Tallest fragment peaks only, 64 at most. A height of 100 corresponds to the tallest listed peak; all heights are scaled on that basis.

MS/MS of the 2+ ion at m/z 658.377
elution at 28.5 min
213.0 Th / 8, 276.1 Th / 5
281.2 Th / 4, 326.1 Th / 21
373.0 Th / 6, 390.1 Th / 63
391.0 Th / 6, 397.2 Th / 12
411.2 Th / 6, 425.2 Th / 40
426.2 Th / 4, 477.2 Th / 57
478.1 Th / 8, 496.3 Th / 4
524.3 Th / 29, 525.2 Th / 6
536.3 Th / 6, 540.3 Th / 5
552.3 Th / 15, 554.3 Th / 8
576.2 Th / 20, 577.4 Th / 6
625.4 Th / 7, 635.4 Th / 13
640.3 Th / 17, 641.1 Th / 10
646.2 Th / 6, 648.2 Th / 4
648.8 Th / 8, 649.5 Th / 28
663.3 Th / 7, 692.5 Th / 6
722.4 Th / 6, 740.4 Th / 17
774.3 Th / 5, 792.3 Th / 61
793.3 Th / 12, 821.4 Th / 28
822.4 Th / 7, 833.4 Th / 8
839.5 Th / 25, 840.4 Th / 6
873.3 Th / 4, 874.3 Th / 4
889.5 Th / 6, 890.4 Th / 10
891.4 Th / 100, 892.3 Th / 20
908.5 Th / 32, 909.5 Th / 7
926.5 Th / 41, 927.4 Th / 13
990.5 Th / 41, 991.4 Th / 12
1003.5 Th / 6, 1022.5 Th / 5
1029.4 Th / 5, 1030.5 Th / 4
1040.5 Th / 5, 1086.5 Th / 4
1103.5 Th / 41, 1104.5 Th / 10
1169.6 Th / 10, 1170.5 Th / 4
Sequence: VLLVVESVSNEK, probability 99%
Mods: none
Elemental formula: C58H102N14O20
Theoretical neutral mass: 1314.7395 Da
Explained intensity: 88%
Cleavages seen: 10 of 11
Neutral mass: 1314.739 Da
Residues whose order the peaks leave open: V1-L2
Annotated peaks:
| m/z | ion |
|---|---|
| 276.1 | y2 |
| 390.1 | y3 |
| 477.2 | y4 |
| 576.2 | y5 |
| 663.3 | y6 |
| 792.3 | y7 |
| 891.4 | y8 |
| 990.5 | y9 |
| 1103.5 | y10 |
| 552.3 | y10++ |
| 213.0 | b2 |
| 326.1 | b3 |
| 425.2 | b4 |
| 524.3 | b5 |
| 740.4 | b7 |
| 839.5 | b8 |
| 926.5 | b9 |
| 1040.5 | b10 |
| 1169.6 | b11 |
| 373.0 | y3-NH3 |
| 646.2 | y6-NH3 |
| 774.3 | y7-H2O |
| 873.3 | y8-H2O |
| 874.3 | y8-NH3 |
| 1086.5 | y10-NH3 |
| 635.4 | b6-H2O |
| 722.4 | b7-H2O |
| 821.4 | b8-H2O |
| 908.5 | b9-H2O |
| 1022.5 | b10-H2O |
| 397.2 | a4 |
| 496.3 | a5 |
| 625.4 | a6 |
| 649.5 | prec-H2O++ |
| 391.0 | y3 M+1 |
| 426.2 | b4 M+1 |
| 478.1 | y4 M+1 |
| 525.2 | b5 M+1 |
| 577.4 | y5 M+1 |
| 793.3 | y7 M+1 |
| 822.4 | b8-H2O M+1 |
| 840.4 | b8 M+1 |
| 892.3 | y8 M+1 |
| 927.4 | b9 M+1 |
| 991.4 | y9 M+1 |
| 1104.5 | y10 M+1 |
| 1170.5 | b11 M+1 |

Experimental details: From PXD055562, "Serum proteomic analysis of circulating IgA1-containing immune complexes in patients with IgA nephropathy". Sample conditions: organism: Homo sapiens; material: blood serum; extract: polymeric IgA1 fraction. Cleaved with trypsin. The data come from LTQ Orbitrap Velos. The fragment scans are low resolution (about ±0.5 m/z).